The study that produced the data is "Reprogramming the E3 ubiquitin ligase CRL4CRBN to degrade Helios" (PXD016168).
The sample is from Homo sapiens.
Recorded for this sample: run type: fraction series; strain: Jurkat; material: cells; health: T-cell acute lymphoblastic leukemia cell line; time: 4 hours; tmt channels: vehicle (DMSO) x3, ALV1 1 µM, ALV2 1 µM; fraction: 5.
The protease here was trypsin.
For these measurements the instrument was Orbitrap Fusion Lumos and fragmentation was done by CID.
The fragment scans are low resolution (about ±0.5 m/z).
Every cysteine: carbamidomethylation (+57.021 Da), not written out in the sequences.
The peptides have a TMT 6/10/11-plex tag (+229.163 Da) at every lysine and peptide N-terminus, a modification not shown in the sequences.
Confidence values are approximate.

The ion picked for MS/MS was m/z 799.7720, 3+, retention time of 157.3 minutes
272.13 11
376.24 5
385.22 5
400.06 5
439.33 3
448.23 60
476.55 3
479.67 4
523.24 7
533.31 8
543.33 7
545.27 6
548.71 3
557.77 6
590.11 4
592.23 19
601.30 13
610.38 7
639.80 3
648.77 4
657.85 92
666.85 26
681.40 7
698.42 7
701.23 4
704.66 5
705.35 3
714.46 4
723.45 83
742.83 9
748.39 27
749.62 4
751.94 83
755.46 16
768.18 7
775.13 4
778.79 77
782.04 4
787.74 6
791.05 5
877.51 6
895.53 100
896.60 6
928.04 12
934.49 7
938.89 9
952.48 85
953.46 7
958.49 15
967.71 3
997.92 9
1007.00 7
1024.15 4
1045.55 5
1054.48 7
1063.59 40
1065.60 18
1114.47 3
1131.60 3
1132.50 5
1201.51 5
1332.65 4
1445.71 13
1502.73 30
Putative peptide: AVCSTPLSSSLLGPPGTSALPR, probability 0.99
Modified residues: only the fixed ones; Formula: C101[13C]4H178N27[15N]O33S; Share of listed intensity explained: 75%; Backbone bonds with an ion: 12 of 21; Protein match: Protein AF-17 (MLLT6, P55198); Position in protein: 569-590; Taxon: Homo sapiens; Measured neutral mass: 2396.294 Da
Annotation: 272.13 [y2], 385.22 [y3], 543.33 [y5], 701.23 [y7], 895.53 [y9], 448.23 [y9++], 952.48 [y10], 1065.60 [y11], 533.31 [y11++], 590.11 [y12++], 748.39 [b5], 958.49 [b7], 1045.55 [b8], 1132.50 [b9], 1332.65 [b11], 666.85 [b11++], 1445.71 [b12], 723.45 [b12++], 1502.73 [b13], 751.94 [b13++], 928.04 [b17++], 1007.00 [b19++], 1063.59 [b20++], 934.49 [y10-H2O], 1114.47 [b9-H2O], 1201.51 [b10-H2O], 657.85 [b11-H2O++], 714.46 [b12-H2O++], 742.83 [b13-H2O++], 997.92 [b19-H2O++], 896.60 [y9 iso1], 953.46 [y10 iso1]